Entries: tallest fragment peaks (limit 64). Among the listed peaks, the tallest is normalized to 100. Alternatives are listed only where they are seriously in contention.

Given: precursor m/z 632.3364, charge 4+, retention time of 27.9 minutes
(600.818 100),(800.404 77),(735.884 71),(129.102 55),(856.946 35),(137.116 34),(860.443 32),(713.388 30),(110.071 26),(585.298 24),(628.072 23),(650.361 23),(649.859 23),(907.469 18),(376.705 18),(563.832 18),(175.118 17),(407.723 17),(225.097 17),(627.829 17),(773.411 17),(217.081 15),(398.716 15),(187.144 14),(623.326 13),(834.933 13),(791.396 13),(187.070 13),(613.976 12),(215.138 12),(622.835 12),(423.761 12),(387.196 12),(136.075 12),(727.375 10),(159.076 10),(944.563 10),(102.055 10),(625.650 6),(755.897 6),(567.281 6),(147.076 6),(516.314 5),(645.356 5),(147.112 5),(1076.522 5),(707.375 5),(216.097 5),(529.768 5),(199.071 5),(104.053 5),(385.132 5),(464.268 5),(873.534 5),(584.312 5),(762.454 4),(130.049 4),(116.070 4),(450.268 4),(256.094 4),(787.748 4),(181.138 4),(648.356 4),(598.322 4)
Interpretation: RETPTKTLEGDGDQERLISKPR
Assignment confidence: highly likely
Modifications: none | Formula: C105H180N34O38 | Theoretical neutral mass: 2525.3198 Da | Matched intensity: 50% | Precursor neutral mass: 2525.316 Da
Fragment assignments:
102.055 imm(E)
159.076 EG-CO internal
175.118 y1
187.070 EG internal
187.144 TL-CO internal
215.138 TL internal
387.196 b3
398.716 b7-H2O++
407.723 b7++
464.268 b8++
563.832 y9++
567.281 b5-H2O
585.298 b5
627.829 precursor-H2O++++
628.072 precursor-NH3++++
649.859 y11++
650.361 y11++ isotope
707.375 y12++
713.388 b6
727.375 y13-NH3++
735.884 y13++
791.396 y14-H2O++
800.404 y14++
856.946 y15++
907.469 y16++

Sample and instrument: Sample: Homo sapiens. Experimental condition: material: cell lysate; method: SILAC, Q Exactive; silac pair: MCF-10A vs MCF-7. Spectra were acquired by HCD fragmentation.